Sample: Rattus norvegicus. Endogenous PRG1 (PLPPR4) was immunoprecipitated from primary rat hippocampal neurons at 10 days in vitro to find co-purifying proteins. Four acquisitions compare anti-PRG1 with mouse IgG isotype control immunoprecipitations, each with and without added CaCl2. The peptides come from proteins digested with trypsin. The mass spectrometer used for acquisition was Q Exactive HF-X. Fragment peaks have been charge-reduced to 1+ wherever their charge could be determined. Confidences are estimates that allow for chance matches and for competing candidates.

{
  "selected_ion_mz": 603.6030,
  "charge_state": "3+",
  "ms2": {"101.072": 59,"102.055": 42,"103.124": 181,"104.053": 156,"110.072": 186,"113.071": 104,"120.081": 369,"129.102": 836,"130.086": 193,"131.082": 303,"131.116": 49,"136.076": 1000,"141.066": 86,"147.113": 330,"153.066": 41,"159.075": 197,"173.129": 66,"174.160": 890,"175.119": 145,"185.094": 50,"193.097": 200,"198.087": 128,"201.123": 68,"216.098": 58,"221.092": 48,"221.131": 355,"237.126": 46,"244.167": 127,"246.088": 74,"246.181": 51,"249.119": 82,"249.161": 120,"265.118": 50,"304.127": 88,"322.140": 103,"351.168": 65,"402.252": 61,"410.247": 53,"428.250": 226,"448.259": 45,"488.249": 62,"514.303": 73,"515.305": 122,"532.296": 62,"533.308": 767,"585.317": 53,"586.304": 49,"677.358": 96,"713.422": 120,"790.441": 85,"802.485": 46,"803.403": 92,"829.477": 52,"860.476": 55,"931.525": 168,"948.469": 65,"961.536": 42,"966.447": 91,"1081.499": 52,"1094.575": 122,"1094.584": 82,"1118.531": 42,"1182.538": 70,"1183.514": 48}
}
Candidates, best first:
1. ASGYTFTDYAM[Oxidation]HW[Oxidation]VK	0.70
2. another sequence or form	0.30
Measured neutral mass: 1807.787 Da
Labelled peaks:
104.05	Imm-M
110.07	Imm-H
120.08	Imm-F
129.10	y1-H2O
130.09	y1-NH3
131.08	a2
136.08	Imm-Y
141.07	b2-H2O
147.11	y1
159.08	b2
198.09	b3-H2O
216.10	b3
246.18	y2
304.13	internal-GYT-H2O
322.14	internal-GYT
448.26	y3
585.32	y4
803.40	y6
966.45	y7
1118.53	y9-CH4SO
1182.54	y9